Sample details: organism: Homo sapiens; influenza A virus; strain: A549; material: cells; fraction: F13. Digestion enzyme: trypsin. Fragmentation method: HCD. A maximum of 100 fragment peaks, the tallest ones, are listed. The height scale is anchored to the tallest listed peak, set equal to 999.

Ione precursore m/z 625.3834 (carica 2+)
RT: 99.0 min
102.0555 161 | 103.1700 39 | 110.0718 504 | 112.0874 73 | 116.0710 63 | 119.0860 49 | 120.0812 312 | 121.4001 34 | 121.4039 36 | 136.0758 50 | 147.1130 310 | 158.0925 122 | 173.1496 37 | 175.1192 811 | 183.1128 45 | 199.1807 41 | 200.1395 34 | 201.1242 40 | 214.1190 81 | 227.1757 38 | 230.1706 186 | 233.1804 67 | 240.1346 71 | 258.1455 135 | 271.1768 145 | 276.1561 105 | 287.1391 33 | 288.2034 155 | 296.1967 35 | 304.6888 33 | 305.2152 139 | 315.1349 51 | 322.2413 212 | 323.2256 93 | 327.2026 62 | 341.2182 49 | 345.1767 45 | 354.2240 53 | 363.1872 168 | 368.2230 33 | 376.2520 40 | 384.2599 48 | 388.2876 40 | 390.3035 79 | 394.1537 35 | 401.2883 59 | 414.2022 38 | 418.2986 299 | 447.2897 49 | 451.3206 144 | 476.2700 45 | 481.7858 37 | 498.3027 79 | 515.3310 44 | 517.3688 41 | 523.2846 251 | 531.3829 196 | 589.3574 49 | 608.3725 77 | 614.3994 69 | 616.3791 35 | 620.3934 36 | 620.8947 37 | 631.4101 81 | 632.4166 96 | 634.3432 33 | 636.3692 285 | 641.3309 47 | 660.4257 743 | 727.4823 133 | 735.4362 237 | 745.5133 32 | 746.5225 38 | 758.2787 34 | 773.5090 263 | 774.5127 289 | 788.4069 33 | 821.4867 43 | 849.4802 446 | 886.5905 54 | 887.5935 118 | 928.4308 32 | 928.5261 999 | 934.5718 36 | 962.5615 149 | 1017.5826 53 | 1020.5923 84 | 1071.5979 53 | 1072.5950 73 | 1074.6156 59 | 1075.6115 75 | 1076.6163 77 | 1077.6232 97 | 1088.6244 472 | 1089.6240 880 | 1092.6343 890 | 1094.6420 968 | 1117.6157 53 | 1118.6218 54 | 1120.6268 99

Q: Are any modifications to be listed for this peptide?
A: Yes, it carries a TMTpro tag on the N-terminus and dioxidation on W1.

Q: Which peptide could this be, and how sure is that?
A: [TMTpro]-W[Dioxidation]IVNLIR
Assignment confidence: fairly confident, 90%

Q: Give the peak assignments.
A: imm. R-NH3 at 112.0874 | y(1)-NH3 at 158.0925 | y(1) at 175.1192 | y(2)-NH3 at 271.1768 | y(2) at 288.2034 | cleaved tag at 305.2152 | internal-IVN at 327.2026 | internal-NLI at 341.2182 | y(3)-NH3 at 384.2599 | y(3) at 401.2883 | y(4)-NH3 at 498.3027 | y(4) at 515.3310 | b(1) at 523.2846 | a(2) at 608.3725 | y(5) at 614.3994 | p-H2O++ at 616.3791 | b(2) at 636.3692 | y(6) at 727.4823 | b(3) at 735.4362 | a(4) at 821.4867 | b(4) at 849.4802 | a(5) at 934.5718 | b(5) at 962.5615